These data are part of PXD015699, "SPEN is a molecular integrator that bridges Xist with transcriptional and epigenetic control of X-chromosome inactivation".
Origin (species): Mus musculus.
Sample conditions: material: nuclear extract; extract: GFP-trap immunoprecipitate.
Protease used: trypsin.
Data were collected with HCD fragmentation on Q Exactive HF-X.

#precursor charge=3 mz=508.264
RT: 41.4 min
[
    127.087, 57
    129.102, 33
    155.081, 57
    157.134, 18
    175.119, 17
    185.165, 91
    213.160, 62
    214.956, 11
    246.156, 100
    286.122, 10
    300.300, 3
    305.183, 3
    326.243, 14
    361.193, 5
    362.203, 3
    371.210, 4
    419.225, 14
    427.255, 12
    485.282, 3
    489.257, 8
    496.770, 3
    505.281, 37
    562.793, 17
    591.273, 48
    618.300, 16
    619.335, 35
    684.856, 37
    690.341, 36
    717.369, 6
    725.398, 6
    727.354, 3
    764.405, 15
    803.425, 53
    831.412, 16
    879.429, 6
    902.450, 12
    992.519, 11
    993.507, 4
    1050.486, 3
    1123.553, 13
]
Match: GPMLDQRGPPLDAR
Confidence in the match: secure
Calculated monoisotopic mass: 1521.7722 Da | Protein: Cleavage stimulation factor subunit 2 (Cstf2, Q8BIQ5) | Location: 392-405 | Taxon: Mus musculus | Observed mass: 1521.770 Da | Order not shown by the fragments: Q6-R7, G8-D12
Ion assignments:
[
    127.087, 57 <a2>
    129.102, 33 <unknown>
    155.081, 57 <b2>
    157.134, 18 <unknown>
    175.119, 17 <y1>
    185.165, 91 <unknown>
    213.160, 62 <unknown>
    214.956, 11 <unknown>
    246.156, 100 <y2>
    286.122, 10 <b3>
    300.300, 3 <unknown>
    305.183, 3 <unknown>
    326.243, 14 <unknown>
    361.193, 5 <unknown>
    362.203, 3 <unknown>
    371.210, 4 <unknown>
    419.225, 14 <unknown>
    427.255, 12 <unknown>
    485.282, 3 <unknown>
    489.257, 8 <y13^3+>
    496.770, 3 <y9-NH3^2+>
    505.281, 37 <y9^2+>
    562.793, 17 <y10^2+>
    591.273, 48 <unknown>
    618.300, 16 <unknown>
    619.335, 35 <y11^2+>
    684.856, 37 <y12^2+>
    690.341, 36 <unknown>
    717.369, 6 <unknown>
    725.398, 6 <y7>
    727.354, 3 <unknown>
    764.405, 15 <unknown>
    803.425, 53 <unknown>
    831.412, 16 <unknown>
    879.429, 6 <unknown>
    902.450, 12 <unknown>
    992.519, 11 <y9-NH3>
    993.507, 4 <unknown>
    1050.486, 3 <unknown>
    1123.553, 13 <unknown>
]